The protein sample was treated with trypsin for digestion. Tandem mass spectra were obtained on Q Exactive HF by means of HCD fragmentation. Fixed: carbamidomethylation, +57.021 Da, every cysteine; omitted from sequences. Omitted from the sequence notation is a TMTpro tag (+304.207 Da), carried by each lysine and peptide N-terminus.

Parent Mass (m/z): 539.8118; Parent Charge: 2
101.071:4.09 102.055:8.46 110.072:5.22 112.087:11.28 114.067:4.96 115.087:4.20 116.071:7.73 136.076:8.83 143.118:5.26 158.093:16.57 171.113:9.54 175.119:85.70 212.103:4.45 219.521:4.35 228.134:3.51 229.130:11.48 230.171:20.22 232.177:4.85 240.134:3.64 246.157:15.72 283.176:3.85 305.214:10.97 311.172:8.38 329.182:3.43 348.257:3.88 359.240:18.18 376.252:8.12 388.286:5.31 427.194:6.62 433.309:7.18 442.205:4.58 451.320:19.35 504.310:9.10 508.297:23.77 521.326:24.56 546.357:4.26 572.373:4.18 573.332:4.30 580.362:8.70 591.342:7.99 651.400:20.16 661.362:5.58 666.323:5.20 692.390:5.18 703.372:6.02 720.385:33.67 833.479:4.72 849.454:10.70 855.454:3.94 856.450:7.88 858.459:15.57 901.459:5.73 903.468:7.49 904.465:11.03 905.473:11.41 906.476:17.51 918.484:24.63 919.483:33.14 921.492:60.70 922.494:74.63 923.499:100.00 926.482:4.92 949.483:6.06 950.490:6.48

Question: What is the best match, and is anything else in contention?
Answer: AQSEIAR
Conf.: 99%
Close rivals: none in contention

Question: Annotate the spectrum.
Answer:
* 175.119 = y1
* 720.385 = b4
* 359.240 = y3
* 158.093 = y1-NH3
* 246.157 = y2
* 229.130 = y2-NH3
* 112.087 = imm R-NH3
* 305.214 = intact tag
* 504.310 = b2
* 102.055 = imm E
* 376.252 = b1
* 591.342 = b3
* 703.372 = y6
* 692.390 = a4
* 573.332 = b3-H2O
* 101.071 = imm Q
* 348.257 = a1

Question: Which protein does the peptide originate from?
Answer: Myb/SANT-like DNA-binding domain-containing protein (AXX17_At3g26460, A0A178VAR5), residues 294 to 300 (not unique: other genes encoding it, 1).

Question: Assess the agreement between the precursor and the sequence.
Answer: Calculated m/z: 539.8124; error: -1.2 ppm.